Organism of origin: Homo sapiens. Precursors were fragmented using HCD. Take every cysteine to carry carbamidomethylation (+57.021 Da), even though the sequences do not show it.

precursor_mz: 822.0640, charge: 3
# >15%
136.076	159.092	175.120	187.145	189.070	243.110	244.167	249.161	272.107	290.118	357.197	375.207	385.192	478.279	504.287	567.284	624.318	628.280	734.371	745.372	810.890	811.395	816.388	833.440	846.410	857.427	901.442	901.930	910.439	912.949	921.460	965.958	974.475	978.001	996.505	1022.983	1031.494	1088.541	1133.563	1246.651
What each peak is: 175.120 -> y1; 734.371 -> y6; 833.440 -> y7; 996.505 -> y8; 1133.563 -> y9; 567.284 -> y9^2; 1246.651 -> y10; 745.372 -> y12^2; 810.890 -> y13^2; 846.410 -> y14^2; 910.439 -> y15^2; 974.475 -> y16^2; 1031.494 -> y17^2; 189.070 -> b2; 290.118 -> b3; 901.442 -> y15-H2O^2; 901.930 -> y15-NH3^2; 965.958 -> y16-NH3^2; 1022.983 -> y17-NH3^2; 272.107 -> b3-H2O; 385.192 -> b4-H2O; 628.280 -> b6-NH3; 816.388 -> p-NH3^3; 243.110 -> int NQ; 136.076 -> imm(Y); 811.395 -> y13^2 iso1
Best candidate: MGTINQQAMDQLHYVTELTDR (very strong, 99%)
PTMs: none
Formula: C103H166N30O36S2
Monoisotopic mass: 2463.1522 Da
Share of listed intensity explained: 75%
Protein match: Guanylate-binding protein 2 (GBP2, P32456)
Residues: 131-151
Species: Homo sapiens